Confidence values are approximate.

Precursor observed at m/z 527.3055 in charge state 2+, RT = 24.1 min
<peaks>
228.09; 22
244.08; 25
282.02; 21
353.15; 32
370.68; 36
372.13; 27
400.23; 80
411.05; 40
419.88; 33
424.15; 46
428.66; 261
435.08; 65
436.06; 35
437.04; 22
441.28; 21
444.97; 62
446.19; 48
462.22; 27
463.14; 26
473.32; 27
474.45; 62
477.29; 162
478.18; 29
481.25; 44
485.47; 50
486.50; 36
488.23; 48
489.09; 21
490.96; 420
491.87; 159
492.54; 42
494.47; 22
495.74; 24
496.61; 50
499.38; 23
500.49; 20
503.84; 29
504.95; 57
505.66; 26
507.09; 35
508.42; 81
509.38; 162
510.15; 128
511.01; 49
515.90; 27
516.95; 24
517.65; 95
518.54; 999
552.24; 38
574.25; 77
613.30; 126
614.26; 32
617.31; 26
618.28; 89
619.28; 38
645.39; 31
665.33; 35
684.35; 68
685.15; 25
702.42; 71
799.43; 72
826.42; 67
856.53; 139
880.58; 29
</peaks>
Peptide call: QVAAAGAIQPK (very strong)
Mods: none
Elemental formula: C46H80N14O14
Calculated mass: 1052.5978 Da
Precursor error: -1.3 ppm
Explained intensity: 34%
Bonds covered: 5 of 10
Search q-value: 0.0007
Precursor neutral mass: 1052.596 Da
Assignments: 244.08 y2 | 372.13 y3 | 613.30 y6 | 684.35 y7 | 826.42 y9 | 228.09 b2 | 441.28 b5 | 282.02 b3-NH3 | 353.15 b4-NH3 | 424.15 b5-NH3 | 481.25 b6-NH3 | 552.24 b7-NH3 | 665.33 b8-NH3 | 518.54 precursor-H2O(2+) | 614.26 y6 isotope | 685.15 y7 isotope

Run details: The digest was prepared with trypsin. The method of fragmentation was CID. Fragments were measured at unit resolution, so match them within 0.5 m/z.